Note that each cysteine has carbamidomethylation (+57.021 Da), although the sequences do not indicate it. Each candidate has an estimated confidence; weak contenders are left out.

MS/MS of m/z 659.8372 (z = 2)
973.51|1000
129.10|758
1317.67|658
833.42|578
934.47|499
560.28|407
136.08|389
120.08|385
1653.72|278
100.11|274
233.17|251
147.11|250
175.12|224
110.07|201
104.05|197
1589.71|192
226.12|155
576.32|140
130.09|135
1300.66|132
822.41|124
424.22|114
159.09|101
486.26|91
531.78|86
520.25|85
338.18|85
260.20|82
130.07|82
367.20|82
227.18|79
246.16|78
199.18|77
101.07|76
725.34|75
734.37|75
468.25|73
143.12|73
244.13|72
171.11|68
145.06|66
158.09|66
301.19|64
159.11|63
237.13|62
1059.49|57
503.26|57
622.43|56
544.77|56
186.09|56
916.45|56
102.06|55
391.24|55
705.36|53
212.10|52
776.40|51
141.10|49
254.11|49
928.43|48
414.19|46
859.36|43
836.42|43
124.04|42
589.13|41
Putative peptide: (+27.99)-LDKTGAEGQMLK, probability 85%
PTMs: formylation on the N-terminus | Calculated mass: 1317.6599 Da | Backbone bonds with an ion: 9 of 11 | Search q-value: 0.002 | Protein: Kinesin-like protein (Tb10.61.1750, Q388B7) | Position in protein: 724-735 | Precursor neutral mass: 1317.660 Da | Order not shown by the fragments: L1-D2, G8-Q9
Labelled peaks:
ion	m/z
Imm-Q	101.07
Imm-E	102.06
Imm-M	104.05
y1-H2O	129.10
y1-NH3	130.09
y1	147.11
y2	260.20
b3-H2O	367.20
y3	391.24
b4-H2O	468.25
b4	486.26
y10^2	531.78
y5	576.32
y6	705.36
y7	776.40
y8	833.42
y9-H2O	916.45
b9	928.43
y9	934.47
b10	1059.49

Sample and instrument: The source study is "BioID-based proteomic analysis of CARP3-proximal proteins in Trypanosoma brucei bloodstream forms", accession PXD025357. The analysed material came from Trypanosoma brucei. Sample details: material: cells; time: bloodstream form. Proteolysis: trypsin. Measured on Q Exactive. Multiply charged fragments may be listed at their singly charged m/z, since the data were charge-deconvoluted.